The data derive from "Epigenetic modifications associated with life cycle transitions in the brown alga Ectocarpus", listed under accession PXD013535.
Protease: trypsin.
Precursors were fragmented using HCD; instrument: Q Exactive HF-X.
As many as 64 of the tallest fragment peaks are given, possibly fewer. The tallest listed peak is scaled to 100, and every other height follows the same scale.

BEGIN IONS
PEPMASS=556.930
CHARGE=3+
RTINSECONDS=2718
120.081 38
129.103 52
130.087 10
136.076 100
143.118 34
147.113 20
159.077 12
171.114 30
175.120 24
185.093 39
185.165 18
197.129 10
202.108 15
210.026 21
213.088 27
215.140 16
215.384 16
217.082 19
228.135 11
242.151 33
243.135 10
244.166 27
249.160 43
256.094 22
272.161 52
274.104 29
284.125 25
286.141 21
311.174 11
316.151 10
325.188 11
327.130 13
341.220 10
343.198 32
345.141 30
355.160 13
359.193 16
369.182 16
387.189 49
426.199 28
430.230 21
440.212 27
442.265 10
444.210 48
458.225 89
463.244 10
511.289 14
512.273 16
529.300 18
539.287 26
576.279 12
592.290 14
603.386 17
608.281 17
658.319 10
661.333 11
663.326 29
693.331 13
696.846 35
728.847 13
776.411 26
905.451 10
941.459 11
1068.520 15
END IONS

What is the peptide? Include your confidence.
#1 DPAAVM(+15.99)YELAEC(+57.02)RK, 99%

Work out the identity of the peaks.
129.103: y1-H2O
130.087: y1-NH3
136.076: immonium Y
147.113: y1
185.093: a2
213.088: b2
242.151: internal AAV
284.125: b3
355.160: b4
463.244: y3
576.279: y9-CH4SO++
592.290: y4
608.281: y9++
661.333: y11-CH4SO++
663.326: y5
693.331: y11++
728.847: y12++
776.411: y6
905.451: y7
1068.520: y8